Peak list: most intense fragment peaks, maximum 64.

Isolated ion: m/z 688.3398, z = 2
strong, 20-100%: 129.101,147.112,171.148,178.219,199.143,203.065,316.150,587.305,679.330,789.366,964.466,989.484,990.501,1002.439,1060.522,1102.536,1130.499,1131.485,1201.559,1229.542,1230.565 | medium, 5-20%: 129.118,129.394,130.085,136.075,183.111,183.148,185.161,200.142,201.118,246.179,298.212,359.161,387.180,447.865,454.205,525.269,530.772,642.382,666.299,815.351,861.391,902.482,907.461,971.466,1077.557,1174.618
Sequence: SDIASLTYEQVK and a sodium ion in place of a proton (+21.982 Da), position not fixed by the fragments (good, 90%)
Protein match: Uncharacterized protein (I4F81_007518, A0ACC3C4B0)
Protein positions: 323-334
Fragment assignments: {"y1-H2O": 129.101, "y1-NH3": 130.085, "Imm-Y": 136.075, "y1": 147.112, "b2": 203.065, "y2": 246.179, "b3": 316.150, "b4": 387.180, "y4": 525.269, "y9 2+": 530.772, "b6": 587.305, "precursor-H2O 2+": 679.330, "y6": 789.366, "y8-H2O": 971.466, "y8": 989.484, "b9": 1002.439, "y9": 1060.522, "b10": 1130.499, "a11": 1201.559, "b11": 1229.542}

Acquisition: Organism of origin: Pyropia haitanensis. Conditions of this sample: material: thalli; treatment: desiccation to 5% relative water content. Enzyme: trypsin. Data were collected with HCD fragmentation on Orbitrap Fusion Lumos.